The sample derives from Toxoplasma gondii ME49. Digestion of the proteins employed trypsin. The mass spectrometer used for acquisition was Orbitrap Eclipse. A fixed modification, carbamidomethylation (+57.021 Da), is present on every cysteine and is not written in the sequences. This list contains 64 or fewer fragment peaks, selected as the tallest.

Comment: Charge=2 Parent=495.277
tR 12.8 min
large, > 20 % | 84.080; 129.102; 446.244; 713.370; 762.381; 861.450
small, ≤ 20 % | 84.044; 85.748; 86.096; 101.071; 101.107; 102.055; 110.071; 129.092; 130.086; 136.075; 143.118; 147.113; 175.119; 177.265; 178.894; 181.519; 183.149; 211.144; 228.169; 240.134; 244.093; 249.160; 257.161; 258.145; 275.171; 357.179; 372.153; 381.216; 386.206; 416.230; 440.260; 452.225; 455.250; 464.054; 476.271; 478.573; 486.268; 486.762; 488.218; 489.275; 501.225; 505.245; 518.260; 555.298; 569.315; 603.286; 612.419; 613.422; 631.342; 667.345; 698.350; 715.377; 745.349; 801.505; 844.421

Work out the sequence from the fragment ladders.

The precursor ion at m/z 495.277 carries charge 2+, so its neutral mass is 988.539 Da.

The y series is read from the C-terminus and starts from water plus a proton (19.018):
y1 147.113: +128.095 = K
y2 275.171: +128.058 = Q
y4 518.260: +243.089 = a gap that fits D + Q, or E + N, or G + W (order open)
y5 631.342: +113.082 = L/I
y6 762.381: +131.039 = M
y7 861.450: +99.069 = V
Whole peptide (MH+) minus the last y ion: 128.10 = K

With a proton (1.007) as the starting point, the b ladder from the N-terminus reads:
b2 228.169: +227.162 = a gap that fits K + V (order open)
b 715.377: +487.208 = a stretch that the mass alone does not identify
Delta (MH+ - H2O - last b): 256.16 = a gap that fits K + Q (order open)

From these steps alone: KVML<gap 243.089>QK. Any L could be I.

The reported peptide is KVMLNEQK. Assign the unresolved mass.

The gap of 243.089 is NE, calculated 243.086.
Whole peptide: calculated 988.538 Da, measured 988.539.

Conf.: 0.99
Assignments:
* 129.102 = y1-H2O
* 762.381 = y6
* 84.080 = immonium K-NH3
* 861.450 = y7
* 486.762 = prec-NH3++
* 258.145 = y2-NH3
* 86.096 = immonium L/I
* 518.260 = y4
* 147.113 = y1
* 631.342 = y5
* 130.086 = y1-NH3
* 84.044 = immonium E-H2O
* 211.144 = b2-NH3
* 101.107 = a1
* 102.055 = immonium E
* 257.161 = y2-H2O
* 275.171 = y2
* 844.421 = y7-NH3
* 745.349 = y6-NH3
* 715.377 = b6
* 698.350 = b6-NH3
* 357.179 = LNE internal
* 486.268 = prec-H2O++
* 488.218 = MLNE internal
* 569.315 = b5-NH3
* 228.169 = b2
* 372.153 = NEQ internal
* 386.206 = y3-H2O
* 244.093 = NE internal
* 501.225 = y4-NH3
* 101.071 = immonium Q